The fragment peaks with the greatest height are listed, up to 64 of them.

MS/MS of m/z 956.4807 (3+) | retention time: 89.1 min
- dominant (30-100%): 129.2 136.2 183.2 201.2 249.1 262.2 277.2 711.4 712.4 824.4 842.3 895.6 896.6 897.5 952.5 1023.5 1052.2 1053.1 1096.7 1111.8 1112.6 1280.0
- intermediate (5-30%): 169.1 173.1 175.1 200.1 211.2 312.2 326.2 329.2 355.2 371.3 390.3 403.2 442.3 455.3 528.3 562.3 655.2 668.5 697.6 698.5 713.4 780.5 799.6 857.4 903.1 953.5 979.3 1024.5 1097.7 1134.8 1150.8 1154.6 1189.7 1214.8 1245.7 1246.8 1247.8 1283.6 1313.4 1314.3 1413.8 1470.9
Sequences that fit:
1) YIISQLGLNKDPLEEMAQLGNYDSR, 90%
Chemical formula: C125H199N33O42S
Monoisotopic mass: 2866.4171 Da
Backbone bonds with an ion: 11 of 24
Organism: Mus musculus
Observed mass: 2866.420 Da
Order taken from the database: Y1-I2, S4-D11, P12-E14, G20-D23
Peak identities:
  175.1 y1+ +R
  262.2 y2+ +S
  711.4 y6+
  824.4 y7+ +L
  952.5 y8+ +Q
  1023.5 y9+ +A
  1154.6 y10+ +M
  1283.6 y11+ +E
  277.2 b2+ +YI
  390.3 b3+ +I
  1245.7 b11+
  857.4 b15++
  249.1 a2+
  698.5 y18+++ or y12-NH3++
  136.2 Imm-Y
  712.4 y6+ isotope
  953.5 y8+ isotope
  1024.5 y9+ isotope
  1246.8 b11+ isotope

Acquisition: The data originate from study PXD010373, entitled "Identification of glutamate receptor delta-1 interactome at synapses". The sample originates from Mus musculus. The study maps proteins that bind the glutamate receptor delta-1 (GluD1) at developing synapses, to explain how it organises inhibitory synapses. GluD1 was immunoprecipitated from synaptic membrane fractions of postnatal day 15 mouse brains in three independent replicates, each compared with a control pull-down using total rabbit IgG. Experimental condition: strain: Swiss; material: brain synaptic membrane fraction; time: postnatal day 15; extract: immunoprecipitation, on-bead tryptic digest. Proteolytic enzyme: trypsin. Fragmentation was carried out by HCD, with Orbitrap Fusion Lumos as the instrument. Expect fragment mass errors of up to 0.5 m/z.